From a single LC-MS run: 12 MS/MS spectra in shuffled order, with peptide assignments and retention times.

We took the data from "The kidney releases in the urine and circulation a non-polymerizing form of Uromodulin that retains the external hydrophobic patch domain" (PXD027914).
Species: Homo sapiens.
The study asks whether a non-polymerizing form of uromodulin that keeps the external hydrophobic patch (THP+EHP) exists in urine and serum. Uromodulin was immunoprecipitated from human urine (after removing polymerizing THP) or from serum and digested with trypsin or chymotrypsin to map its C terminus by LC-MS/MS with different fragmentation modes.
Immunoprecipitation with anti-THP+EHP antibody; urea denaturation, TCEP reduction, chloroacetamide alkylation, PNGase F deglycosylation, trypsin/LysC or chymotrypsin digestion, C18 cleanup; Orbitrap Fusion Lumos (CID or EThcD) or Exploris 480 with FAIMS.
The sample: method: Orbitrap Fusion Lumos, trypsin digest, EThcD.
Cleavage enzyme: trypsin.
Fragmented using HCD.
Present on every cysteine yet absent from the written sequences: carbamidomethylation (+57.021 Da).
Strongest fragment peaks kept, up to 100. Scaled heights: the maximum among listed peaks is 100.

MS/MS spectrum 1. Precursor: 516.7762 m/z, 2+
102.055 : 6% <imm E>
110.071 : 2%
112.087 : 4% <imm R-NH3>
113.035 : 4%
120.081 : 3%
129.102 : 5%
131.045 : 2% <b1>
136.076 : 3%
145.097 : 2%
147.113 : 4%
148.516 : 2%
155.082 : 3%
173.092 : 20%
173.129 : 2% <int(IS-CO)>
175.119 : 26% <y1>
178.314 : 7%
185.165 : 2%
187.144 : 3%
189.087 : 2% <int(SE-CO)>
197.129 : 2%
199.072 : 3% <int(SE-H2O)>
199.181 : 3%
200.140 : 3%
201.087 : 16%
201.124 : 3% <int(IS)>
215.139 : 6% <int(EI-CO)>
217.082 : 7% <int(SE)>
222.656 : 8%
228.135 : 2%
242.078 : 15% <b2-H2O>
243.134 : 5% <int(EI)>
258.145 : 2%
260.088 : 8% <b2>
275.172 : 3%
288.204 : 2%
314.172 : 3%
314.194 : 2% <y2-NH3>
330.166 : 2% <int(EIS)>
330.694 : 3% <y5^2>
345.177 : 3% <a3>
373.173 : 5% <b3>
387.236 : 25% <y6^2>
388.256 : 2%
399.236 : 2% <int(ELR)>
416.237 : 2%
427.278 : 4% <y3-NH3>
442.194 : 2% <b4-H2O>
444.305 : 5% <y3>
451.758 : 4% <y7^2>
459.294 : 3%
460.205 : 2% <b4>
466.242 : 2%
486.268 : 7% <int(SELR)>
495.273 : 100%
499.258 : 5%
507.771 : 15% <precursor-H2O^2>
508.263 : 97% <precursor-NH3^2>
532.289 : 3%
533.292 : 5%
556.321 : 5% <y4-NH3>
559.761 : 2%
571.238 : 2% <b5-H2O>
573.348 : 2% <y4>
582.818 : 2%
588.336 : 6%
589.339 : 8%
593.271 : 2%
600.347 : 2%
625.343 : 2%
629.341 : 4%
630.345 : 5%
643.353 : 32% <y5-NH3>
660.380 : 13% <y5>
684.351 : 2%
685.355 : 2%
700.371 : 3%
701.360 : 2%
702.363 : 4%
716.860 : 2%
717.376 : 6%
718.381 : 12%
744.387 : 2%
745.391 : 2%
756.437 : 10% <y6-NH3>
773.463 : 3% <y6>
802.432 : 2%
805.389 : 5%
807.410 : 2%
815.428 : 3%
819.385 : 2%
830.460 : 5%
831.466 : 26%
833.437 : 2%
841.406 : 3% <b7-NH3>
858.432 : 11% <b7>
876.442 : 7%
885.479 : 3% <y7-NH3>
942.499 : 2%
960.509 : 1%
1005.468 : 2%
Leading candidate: (+43.01)-SEISELRR
P(correct): 90%
Close rivals: none
RT (min): 29.2

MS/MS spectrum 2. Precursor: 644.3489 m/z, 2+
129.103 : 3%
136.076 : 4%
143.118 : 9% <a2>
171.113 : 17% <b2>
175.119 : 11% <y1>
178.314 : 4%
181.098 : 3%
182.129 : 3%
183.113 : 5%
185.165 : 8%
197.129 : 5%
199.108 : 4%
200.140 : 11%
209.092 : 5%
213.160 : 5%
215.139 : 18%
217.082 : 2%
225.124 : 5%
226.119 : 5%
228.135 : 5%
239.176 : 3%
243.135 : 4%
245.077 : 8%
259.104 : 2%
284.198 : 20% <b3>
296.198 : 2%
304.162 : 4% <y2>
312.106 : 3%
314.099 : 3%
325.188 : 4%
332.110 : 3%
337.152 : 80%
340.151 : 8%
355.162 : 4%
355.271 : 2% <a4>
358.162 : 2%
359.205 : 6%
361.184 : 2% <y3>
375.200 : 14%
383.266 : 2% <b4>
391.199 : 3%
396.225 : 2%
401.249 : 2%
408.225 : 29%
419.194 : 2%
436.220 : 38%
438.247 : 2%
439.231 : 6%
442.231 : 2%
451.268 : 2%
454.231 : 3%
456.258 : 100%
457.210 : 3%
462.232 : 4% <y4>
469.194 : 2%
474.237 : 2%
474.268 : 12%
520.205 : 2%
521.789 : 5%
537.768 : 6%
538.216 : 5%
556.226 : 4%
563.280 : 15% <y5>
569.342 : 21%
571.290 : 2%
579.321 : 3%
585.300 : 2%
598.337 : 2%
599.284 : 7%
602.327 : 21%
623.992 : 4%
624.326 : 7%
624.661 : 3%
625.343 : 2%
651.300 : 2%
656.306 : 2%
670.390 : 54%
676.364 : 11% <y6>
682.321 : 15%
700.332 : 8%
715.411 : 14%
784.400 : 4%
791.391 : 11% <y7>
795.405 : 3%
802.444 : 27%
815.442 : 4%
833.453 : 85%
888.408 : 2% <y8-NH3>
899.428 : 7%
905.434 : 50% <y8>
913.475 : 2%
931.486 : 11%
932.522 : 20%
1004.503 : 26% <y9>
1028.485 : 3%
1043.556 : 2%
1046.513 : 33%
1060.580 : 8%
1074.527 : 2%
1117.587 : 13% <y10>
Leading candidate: AVLVNN(+0.98)ITTGER
P(correct): 98%
Close rivals: none
Probably mixed in: EPQVYTLPPSR, 2+, precursor 643.84. Ions: b3 355.162, y3 359.205, b4 454.231, y4 456.258, y5 569.342, y6 670.390, y7 833.453, y8 932.522, y9 1060.580
RT (min): 48.3

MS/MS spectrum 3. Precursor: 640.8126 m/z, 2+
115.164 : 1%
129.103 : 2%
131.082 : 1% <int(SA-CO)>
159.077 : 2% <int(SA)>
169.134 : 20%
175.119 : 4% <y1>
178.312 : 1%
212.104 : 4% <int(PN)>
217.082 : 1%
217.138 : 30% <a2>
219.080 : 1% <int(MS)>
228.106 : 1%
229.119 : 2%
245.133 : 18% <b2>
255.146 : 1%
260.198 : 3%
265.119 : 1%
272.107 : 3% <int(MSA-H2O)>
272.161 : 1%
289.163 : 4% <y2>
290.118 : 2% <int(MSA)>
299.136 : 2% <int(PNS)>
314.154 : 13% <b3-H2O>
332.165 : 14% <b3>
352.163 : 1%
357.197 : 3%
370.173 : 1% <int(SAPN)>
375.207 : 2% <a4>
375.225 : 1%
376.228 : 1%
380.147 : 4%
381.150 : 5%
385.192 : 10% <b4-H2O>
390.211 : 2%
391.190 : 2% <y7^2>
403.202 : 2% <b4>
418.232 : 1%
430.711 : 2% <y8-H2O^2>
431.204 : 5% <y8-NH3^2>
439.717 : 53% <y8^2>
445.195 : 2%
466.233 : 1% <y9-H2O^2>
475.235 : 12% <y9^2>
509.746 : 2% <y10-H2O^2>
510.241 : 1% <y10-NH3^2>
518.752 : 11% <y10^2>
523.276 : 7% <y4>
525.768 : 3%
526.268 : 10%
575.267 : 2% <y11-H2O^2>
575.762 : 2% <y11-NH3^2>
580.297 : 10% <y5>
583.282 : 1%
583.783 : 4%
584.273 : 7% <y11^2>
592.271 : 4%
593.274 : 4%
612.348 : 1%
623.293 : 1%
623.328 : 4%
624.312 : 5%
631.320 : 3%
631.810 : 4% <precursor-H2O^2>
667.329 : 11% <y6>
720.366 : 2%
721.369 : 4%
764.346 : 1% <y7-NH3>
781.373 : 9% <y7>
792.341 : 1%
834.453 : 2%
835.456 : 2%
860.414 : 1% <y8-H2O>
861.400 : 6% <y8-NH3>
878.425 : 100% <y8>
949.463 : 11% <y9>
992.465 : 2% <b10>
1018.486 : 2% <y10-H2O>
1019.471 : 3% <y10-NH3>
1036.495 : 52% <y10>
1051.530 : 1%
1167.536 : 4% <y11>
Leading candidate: LMSAPNSGPHNR
P(correct): 99%
Close rivals: none
RT (min): 9.7

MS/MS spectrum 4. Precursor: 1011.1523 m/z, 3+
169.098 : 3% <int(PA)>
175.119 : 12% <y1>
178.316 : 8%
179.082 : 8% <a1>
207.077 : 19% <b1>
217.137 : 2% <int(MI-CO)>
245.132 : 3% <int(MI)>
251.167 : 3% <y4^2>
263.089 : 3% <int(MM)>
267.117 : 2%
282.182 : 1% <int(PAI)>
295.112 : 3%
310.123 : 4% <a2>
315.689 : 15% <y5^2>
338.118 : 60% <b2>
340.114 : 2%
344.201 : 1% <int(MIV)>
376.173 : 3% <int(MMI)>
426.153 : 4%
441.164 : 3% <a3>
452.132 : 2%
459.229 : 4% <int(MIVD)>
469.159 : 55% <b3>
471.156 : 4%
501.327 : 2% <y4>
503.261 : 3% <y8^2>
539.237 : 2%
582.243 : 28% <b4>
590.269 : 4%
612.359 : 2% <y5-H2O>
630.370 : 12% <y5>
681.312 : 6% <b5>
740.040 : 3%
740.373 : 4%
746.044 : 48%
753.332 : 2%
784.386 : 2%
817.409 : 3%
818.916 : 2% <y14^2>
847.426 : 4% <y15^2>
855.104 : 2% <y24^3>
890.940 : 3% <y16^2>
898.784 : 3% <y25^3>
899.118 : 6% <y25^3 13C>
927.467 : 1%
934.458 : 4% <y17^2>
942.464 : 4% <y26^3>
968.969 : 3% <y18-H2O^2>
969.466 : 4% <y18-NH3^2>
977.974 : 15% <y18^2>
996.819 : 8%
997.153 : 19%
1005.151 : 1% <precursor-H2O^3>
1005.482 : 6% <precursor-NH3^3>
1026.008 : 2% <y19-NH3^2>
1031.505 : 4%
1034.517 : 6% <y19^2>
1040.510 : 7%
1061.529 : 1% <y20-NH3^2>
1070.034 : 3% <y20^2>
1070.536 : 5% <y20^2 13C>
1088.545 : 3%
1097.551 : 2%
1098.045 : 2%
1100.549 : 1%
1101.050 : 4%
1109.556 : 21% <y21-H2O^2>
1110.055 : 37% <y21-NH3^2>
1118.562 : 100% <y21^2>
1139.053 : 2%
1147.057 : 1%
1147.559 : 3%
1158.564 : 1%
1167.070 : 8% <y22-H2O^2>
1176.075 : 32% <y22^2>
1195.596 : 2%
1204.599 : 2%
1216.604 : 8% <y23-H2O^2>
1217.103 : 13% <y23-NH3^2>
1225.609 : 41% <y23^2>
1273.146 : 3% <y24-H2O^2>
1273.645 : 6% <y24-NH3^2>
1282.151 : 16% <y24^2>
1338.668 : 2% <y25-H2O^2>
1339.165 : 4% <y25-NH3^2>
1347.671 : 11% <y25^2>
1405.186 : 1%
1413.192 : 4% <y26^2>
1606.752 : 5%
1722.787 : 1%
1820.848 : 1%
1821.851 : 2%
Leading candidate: (+43.01)-YMMIVDPAISSSGPAGSYRPYDEGLRR
P(correct): 90%
Close rivals: none
RT (min): 126.2

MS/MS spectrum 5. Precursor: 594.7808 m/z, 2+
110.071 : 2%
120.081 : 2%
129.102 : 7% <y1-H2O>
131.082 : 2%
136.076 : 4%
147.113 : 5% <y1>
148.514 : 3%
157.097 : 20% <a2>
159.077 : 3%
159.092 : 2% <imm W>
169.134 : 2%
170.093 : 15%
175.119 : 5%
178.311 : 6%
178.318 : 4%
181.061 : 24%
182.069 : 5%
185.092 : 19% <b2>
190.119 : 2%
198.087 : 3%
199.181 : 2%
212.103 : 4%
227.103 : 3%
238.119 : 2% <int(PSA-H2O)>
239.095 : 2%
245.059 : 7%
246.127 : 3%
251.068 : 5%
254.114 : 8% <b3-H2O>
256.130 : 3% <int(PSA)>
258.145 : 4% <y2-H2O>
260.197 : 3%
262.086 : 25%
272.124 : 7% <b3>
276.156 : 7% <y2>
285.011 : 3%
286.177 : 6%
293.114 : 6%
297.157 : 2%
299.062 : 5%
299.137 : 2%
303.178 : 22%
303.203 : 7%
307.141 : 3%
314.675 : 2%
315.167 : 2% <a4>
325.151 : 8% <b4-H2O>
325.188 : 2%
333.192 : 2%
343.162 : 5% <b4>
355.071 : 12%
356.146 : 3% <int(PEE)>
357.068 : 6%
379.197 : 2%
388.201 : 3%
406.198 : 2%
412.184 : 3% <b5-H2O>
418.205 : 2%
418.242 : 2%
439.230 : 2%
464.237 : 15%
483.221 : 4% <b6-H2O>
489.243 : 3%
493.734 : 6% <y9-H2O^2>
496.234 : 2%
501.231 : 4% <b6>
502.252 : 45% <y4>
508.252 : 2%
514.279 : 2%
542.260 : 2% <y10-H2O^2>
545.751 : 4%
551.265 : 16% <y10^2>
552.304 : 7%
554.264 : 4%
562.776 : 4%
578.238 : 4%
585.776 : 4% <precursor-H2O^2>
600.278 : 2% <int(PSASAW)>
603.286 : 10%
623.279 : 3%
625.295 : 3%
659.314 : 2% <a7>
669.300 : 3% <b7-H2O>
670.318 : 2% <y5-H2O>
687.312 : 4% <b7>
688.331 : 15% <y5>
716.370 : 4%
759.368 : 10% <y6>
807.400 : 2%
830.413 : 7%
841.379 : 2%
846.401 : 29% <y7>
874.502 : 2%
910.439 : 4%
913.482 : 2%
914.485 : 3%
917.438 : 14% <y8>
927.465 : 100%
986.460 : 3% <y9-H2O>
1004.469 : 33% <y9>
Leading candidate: SPSASAWPEEK
P(correct): 99%
Close rivals: none
RT (min): 24.4

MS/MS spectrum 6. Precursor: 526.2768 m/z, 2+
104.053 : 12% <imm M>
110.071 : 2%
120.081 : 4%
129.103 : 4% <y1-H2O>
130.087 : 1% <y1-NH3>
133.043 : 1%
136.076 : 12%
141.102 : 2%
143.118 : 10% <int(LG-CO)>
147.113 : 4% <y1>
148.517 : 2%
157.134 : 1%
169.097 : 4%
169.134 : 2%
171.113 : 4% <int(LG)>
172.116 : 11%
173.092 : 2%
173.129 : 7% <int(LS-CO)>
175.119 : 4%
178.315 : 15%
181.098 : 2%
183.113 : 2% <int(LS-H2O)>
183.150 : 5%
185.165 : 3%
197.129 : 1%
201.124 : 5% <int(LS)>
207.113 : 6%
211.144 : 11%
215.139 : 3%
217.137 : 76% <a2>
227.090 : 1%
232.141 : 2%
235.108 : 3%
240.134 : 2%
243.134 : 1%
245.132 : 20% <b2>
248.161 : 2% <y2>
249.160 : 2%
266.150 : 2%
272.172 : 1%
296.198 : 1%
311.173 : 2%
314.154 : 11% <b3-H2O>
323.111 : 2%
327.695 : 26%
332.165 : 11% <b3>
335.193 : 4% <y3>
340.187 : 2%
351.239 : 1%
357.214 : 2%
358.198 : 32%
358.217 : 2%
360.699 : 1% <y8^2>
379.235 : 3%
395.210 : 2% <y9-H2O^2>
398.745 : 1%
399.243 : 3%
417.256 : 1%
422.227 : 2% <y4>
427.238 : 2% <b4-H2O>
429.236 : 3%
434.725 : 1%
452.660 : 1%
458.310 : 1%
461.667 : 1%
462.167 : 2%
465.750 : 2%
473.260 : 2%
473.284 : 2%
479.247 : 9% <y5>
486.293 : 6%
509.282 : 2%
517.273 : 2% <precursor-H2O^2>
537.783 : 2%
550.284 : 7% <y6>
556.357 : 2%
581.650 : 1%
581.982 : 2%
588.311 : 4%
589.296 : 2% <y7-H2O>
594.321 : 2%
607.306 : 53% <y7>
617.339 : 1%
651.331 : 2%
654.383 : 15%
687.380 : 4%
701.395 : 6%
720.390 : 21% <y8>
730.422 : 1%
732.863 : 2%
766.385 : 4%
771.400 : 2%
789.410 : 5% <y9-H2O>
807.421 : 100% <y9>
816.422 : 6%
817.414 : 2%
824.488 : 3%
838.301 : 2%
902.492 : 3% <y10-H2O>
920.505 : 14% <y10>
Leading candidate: MLSLGAGSSTK
P(correct): 99%
Close rivals: none
RT (min): 26.6

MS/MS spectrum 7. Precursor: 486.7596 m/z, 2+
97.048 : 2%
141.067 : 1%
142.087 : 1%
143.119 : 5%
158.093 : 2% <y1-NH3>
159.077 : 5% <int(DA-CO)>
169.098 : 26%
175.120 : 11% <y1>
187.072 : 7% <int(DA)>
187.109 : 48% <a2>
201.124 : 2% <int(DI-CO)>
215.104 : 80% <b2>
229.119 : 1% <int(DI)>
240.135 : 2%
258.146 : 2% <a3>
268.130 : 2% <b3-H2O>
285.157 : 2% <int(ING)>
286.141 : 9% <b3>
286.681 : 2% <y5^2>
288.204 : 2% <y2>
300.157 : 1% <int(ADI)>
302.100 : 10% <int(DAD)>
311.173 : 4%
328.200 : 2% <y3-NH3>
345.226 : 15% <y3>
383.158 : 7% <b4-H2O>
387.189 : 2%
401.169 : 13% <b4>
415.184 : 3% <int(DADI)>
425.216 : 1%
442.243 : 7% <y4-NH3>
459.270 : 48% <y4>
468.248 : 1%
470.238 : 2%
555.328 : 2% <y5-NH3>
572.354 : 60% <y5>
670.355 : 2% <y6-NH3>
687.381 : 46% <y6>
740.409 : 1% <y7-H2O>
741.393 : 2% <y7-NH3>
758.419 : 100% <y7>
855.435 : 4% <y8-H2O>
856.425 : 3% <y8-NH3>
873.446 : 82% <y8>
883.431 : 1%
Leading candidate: VDADINGLR
P(correct): 99%
Close rivals: none
RT (min): 34.3

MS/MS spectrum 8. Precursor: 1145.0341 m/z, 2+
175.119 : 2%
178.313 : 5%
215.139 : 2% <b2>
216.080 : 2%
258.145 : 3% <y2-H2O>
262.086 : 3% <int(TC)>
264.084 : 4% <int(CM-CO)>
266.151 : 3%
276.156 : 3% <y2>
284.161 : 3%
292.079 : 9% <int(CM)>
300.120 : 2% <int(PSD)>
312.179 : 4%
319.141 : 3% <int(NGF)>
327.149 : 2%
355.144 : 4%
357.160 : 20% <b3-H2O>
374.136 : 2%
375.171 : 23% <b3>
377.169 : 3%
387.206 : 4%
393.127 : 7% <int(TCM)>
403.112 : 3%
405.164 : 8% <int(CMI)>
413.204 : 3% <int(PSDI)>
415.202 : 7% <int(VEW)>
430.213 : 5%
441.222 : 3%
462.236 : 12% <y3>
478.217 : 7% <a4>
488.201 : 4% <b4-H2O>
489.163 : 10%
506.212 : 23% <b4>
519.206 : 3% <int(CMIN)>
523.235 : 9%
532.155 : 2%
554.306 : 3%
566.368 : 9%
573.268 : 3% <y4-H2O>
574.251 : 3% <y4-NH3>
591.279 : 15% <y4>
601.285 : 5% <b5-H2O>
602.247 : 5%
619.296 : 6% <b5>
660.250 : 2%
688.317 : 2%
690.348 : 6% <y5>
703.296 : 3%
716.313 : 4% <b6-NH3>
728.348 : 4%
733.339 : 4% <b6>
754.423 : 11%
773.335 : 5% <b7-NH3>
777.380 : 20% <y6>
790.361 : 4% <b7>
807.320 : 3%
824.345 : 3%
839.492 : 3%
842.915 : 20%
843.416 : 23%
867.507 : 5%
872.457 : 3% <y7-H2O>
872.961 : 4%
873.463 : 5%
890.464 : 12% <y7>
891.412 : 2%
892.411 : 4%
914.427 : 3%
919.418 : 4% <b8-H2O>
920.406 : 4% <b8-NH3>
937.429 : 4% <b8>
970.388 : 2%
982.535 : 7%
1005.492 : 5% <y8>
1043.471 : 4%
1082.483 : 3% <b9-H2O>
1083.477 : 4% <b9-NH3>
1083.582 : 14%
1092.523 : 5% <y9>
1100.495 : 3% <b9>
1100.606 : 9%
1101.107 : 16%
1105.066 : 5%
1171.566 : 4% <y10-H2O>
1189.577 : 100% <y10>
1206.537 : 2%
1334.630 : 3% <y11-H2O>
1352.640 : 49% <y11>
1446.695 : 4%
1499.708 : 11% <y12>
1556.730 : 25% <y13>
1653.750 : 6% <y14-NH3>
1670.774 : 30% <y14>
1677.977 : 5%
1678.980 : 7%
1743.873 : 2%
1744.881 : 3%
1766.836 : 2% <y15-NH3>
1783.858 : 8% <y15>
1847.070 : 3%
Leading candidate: LTCMINGFYPSDISVEWEK
P(correct): 99%
Close rivals: none
RT (min): 137.9

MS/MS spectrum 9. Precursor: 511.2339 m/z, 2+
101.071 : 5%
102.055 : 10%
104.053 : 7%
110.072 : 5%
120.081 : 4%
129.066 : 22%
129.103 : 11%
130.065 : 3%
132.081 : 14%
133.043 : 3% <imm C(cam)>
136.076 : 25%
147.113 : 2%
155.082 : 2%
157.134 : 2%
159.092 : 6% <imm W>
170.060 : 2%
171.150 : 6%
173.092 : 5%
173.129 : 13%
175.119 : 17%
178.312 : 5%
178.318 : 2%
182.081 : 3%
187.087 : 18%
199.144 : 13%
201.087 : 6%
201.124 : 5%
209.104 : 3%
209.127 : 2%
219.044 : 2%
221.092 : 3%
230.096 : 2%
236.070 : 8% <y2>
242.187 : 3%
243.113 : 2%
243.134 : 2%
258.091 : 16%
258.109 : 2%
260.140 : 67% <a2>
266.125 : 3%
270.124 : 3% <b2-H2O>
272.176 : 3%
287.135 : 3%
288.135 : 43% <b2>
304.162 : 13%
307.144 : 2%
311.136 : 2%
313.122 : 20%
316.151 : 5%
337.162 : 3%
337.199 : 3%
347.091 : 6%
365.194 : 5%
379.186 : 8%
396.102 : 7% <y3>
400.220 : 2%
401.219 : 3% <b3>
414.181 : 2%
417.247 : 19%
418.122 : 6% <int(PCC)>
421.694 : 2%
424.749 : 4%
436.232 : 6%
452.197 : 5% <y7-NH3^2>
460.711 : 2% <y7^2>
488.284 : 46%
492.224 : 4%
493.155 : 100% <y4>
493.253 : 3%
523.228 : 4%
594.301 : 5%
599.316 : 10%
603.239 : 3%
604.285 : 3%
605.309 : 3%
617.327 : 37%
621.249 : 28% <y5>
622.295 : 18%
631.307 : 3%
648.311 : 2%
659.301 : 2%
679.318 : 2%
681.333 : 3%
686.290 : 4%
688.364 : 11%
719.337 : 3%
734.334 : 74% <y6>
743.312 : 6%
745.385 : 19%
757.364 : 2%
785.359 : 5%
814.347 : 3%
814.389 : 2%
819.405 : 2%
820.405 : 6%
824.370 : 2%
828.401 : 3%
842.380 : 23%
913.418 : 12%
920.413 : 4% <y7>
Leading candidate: TWLKPCCG
P(correct): 99%
Close rivals: none
RT (min): 29.8

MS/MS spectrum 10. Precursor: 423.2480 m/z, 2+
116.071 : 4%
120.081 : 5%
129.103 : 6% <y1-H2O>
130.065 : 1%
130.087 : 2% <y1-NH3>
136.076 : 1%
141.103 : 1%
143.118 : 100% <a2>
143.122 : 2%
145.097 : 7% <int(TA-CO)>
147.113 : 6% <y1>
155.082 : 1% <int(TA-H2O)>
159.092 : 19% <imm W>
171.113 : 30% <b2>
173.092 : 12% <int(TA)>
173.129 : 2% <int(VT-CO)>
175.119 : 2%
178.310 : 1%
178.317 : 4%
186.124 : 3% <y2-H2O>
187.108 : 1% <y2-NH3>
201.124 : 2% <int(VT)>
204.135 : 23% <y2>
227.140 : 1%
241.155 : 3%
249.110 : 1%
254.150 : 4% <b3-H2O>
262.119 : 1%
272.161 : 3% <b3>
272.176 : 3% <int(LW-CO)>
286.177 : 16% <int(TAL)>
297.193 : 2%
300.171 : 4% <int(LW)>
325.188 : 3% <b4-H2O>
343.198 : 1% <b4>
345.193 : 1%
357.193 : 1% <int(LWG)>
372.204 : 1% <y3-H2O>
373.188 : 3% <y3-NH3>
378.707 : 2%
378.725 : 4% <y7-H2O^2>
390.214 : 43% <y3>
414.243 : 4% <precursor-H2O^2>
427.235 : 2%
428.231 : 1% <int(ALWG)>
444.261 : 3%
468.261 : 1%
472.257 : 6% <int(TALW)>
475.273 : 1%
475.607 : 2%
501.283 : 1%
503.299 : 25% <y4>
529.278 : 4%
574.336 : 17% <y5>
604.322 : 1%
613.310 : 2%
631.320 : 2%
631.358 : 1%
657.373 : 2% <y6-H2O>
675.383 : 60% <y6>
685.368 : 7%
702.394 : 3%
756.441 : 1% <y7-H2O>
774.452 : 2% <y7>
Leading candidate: AVTALWGK
P(correct): 99%
Close rivals: none
RT (min): 41.6

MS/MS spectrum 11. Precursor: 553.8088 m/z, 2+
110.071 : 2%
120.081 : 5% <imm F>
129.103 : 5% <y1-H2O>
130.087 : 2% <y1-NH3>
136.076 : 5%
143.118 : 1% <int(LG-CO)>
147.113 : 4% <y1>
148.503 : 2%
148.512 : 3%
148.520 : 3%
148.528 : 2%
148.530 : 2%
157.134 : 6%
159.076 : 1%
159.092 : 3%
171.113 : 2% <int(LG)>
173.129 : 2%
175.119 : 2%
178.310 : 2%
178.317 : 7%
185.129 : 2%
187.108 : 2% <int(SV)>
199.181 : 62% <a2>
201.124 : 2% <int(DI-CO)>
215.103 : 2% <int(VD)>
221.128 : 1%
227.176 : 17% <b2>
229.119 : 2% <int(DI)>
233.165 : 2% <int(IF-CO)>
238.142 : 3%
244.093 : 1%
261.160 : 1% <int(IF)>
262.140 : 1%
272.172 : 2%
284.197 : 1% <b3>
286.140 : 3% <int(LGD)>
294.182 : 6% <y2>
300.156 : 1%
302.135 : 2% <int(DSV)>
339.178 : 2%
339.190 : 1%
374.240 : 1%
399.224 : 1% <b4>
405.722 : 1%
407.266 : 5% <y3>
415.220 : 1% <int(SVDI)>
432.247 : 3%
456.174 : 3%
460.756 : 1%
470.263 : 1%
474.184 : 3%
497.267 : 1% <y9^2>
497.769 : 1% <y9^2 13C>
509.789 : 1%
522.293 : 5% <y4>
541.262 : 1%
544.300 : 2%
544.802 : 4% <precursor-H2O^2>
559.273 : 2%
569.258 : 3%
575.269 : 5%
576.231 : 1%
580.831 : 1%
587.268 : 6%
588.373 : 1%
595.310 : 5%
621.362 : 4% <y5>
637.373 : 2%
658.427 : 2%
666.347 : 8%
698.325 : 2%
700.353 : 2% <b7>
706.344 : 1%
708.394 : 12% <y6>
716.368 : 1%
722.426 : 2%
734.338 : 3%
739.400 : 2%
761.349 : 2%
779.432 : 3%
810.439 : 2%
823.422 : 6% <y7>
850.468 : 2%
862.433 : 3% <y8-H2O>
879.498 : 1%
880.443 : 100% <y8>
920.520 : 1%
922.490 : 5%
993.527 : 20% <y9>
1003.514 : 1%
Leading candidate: LLGDSVDIFK
P(correct): 99%
Close rivals: none
RT (min): 95.3

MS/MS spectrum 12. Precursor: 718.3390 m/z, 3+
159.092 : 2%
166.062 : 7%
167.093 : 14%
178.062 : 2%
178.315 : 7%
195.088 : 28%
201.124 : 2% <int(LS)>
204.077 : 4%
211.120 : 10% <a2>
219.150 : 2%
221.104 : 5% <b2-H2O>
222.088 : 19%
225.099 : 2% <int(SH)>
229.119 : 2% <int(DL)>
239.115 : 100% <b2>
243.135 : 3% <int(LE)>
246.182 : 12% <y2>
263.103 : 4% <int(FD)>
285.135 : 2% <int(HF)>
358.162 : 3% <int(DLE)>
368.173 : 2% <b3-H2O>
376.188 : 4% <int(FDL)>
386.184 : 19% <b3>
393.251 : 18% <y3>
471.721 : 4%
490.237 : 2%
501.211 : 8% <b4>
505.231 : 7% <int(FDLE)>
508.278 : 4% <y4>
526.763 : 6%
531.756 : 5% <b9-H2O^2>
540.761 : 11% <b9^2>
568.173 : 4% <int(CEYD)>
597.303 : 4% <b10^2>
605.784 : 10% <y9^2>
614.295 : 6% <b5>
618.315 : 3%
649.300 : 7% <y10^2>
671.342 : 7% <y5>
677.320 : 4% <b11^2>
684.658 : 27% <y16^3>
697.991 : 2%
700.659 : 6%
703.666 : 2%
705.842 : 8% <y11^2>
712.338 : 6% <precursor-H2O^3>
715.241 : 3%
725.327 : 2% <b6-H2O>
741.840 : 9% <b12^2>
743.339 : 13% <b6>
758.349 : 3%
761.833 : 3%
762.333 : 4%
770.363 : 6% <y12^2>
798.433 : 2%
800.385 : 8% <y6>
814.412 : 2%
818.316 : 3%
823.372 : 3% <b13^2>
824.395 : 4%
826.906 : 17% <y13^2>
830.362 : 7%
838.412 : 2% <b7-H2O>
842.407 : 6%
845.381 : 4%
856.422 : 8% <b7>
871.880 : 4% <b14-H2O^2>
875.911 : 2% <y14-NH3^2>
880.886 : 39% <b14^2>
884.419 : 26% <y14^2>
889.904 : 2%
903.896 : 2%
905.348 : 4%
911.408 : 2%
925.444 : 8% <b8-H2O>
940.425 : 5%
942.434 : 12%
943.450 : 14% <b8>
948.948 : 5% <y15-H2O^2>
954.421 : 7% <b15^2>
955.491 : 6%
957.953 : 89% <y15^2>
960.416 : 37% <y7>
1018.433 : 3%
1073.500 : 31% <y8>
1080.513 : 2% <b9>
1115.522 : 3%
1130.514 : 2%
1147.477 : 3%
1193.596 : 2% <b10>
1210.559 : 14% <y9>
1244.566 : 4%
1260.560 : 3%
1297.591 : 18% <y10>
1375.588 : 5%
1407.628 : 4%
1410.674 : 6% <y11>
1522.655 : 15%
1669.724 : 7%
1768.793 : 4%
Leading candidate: THFDLELSHLCEYDFVK
P(correct): 99%
Close rivals: none
RT (min): 111.5